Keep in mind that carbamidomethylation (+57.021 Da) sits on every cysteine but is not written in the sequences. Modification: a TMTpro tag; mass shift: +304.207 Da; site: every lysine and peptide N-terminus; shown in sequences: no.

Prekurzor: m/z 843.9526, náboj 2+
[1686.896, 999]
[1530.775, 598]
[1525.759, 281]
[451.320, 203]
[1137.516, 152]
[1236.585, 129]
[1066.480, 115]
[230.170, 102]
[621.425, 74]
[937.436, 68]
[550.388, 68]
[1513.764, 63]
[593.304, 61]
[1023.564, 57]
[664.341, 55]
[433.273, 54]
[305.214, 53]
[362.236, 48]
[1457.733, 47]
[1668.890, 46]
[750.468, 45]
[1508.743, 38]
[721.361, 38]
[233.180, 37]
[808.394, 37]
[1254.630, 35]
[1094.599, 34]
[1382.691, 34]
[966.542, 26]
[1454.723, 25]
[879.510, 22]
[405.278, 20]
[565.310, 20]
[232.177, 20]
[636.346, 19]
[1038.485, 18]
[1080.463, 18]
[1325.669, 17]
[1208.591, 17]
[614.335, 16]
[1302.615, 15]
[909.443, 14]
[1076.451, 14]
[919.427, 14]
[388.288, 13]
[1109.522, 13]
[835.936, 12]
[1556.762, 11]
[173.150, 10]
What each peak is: {"305.214": "tag ion", "362.236": "b(1)+", "405.278": "a(2)+", "433.273": "b(2)+", "451.320": "y(1)+", "550.388": "y(2)+", "565.310": "a(3)+", "593.304": "b(3)+", "621.425": "y(3)+", "636.346": "a(4)+", "664.341": "b(4)+", "721.361": "b(5)+", "750.468": "y(4)+", "808.394": "b(6)+", "879.510": "y(5)+", "909.443": "a(7)+", "919.427": "b(7)-H2O+", "937.436": "b(7)+", "966.542": "y(6)+", "1023.564": "y(7)+", "1038.485": "a(8)+", "1066.480": "b(8)+", "1094.599": "y(8)+", "1109.522": "a(9)+", "1137.516": "b(9)+", "1208.591": "a(10)+", "1236.585": "b(10)+", "1254.630": "y(9)+", "1325.669": "y(10)+", "1686.896": "precursor+"}
Peptide matches:
1. GACAGSEEAVK (confident)
Formula: C58[13C]14H121N15[15N]4O24S | Share of listed intensity explained: 64% | Bond coverage: 10 of 10 | From protein: Spectrin alpha chain, non-erythrocytic 1 (SPTAN1, A0A9F2WB58) | Position in protein: 1637-1647 | Observed mass: 1685.891 Da

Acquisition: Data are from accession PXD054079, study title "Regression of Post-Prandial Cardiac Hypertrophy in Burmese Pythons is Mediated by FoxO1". The sample was sourced from Python bivittatus. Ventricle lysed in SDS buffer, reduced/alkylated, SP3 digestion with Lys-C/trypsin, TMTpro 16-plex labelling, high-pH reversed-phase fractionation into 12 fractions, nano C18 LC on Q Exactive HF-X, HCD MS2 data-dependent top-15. Conditions of this sample: material: heart ventricle tissue; mixed: pooled feeding timepoints (TMT multiplex). Digestion enzyme: trypsin. Acquisition instrument: Q Exactive HF-X. The peak lists were processed by MaxQuant, which moves fragments of known charge to their 1+ m/z.